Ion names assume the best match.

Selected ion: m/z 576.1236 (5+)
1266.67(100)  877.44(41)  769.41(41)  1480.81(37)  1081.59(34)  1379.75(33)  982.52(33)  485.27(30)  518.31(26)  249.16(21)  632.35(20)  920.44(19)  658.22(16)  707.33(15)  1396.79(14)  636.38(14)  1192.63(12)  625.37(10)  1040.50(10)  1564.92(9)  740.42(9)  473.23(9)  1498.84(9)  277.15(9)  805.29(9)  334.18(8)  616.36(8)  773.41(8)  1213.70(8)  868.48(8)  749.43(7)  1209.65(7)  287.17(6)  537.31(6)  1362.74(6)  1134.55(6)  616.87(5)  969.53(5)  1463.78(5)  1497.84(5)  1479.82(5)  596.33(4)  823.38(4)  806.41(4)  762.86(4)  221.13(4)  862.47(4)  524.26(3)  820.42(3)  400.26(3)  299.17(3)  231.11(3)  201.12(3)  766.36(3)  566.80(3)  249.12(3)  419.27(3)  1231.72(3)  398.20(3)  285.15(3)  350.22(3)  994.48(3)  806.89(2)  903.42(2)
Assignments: y4 = 518.31 | y5 +N = 632.35 | y6 +H = 769.41 | y7 +V = 868.48 | y8 +N = 982.52 | y9 +V = 1081.59 | y10 +Q = 1209.65 | y11 +G = 1266.67 | y12 +L = 1379.75 | y13 +T = 1480.81 | b2 +[+57.0215]-TK = 287.17 | b3 +L = 400.26 | b4 +H = 537.31 | b5 +V = 636.38 | b11++ = 625.37 | b12 +F = 1396.79 | b13 +T = 1497.84 | y10-NH3 = 1192.63 | y13-NH3 = 1463.78 | b11-H2O = 1231.72 | b11-H2O++ = 616.36 | b13-H2O = 1479.82 | b13-H2O++ = 740.42 | internal SI = 201.12 | internal TF-CO = 221.13 | internal TF-H2O = 231.11 | internal TF = 249.12 | internal GQV = 285.15 | internal LGQ = 299.17 | internal LHV = 350.22
Best hit: [+57.0215]-TKLHVKPSISTFTLGQVNVHNPFVR - 0.50; alternatively TK[+57.0215]LHVKPSISTFTLGQVNVHNPFVR - 0.20; alternatively other - 0.30
Neutral mass: 2875.582 Da

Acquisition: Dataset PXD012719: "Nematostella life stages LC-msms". Source organism: Nematostella vectensis. Protease: trypsin. Data acquired on Q Exactive. Charge deconvolution was applied to those fragments whose charge was readable.